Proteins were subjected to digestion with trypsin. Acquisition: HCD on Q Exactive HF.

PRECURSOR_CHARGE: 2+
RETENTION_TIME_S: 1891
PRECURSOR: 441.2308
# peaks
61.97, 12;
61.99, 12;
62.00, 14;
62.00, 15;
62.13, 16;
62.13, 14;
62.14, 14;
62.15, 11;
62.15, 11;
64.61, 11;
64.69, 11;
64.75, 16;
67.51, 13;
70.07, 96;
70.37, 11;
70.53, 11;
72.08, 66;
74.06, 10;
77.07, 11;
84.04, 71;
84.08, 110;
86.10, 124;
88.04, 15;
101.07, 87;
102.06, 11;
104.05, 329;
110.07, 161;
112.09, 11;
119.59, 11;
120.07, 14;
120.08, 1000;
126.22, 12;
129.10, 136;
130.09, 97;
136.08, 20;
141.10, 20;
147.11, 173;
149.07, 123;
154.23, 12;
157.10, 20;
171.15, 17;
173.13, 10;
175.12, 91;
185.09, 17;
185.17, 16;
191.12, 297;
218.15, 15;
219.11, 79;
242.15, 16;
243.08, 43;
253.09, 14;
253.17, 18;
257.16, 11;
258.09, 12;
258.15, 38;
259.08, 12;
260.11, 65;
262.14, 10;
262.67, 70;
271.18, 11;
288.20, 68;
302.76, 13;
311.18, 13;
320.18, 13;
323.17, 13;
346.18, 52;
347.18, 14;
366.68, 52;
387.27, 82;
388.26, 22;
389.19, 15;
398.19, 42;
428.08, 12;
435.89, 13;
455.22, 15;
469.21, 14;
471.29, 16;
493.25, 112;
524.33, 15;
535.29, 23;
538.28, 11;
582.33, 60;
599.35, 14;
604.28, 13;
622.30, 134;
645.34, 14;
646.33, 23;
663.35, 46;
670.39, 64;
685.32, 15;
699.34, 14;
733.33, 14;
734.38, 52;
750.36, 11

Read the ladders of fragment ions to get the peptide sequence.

Given a precursor m/z of 441.2308 and a charge of 2+, the neutral mass equals 880.447 Da.

y series, read from the C-terminus, beginning at water plus a proton (19.018):
y1 147.11: +128.09 = K
y3 388.26: +241.15 = tentatively L/I + Q, order unknown
y4 535.29: +147.03 = M(+15.99)
y5 663.35: +128.06 = Q
y6 734.38: +71.03 = A
Mass difference, last y ion to MH+: 147.07 = F

b series from the N-terminal end, starting value H+ (1.007):
b2 219.11: +218.10 = tentatively A + F, order unknown
b3 347.18: +128.07 = Q

From these steps alone: FAQM(+15.99)<gap 241.15>K.

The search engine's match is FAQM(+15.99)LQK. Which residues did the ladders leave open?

LQ accounts for the 241.15 gap (calc. 241.143).
Calculated mass 880.448 Da; observed 880.447 Da.

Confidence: 99%
Fragment assignments: imm. Q-NH3 84.04, imm. K-NH3 84.08, imm. L/I 86.10, imm. Q 101.07, imm. M 104.05, imm. F 120.08, y1-H2O 129.10, y1-NH3 130.09, y1 147.11, a2 191.12, b2 219.11, internal-LQ 242.15, y2-H2O 257.16, y2-NH3 258.15, b3 347.18, y3 388.26, y4-CH4SO 471.29, y4 535.29, y5-CH4SO 599.35, y5-NH3 646.33, y5 663.35, y6-CH4SO 670.39, y6 734.38
Further peaks fit a co-eluting peptide: MQEFGNR (2+, m/z 441.20): y1 175.12, b2 260.11, y3 346.18, y4 493.25, y5 622.30, y6 750.36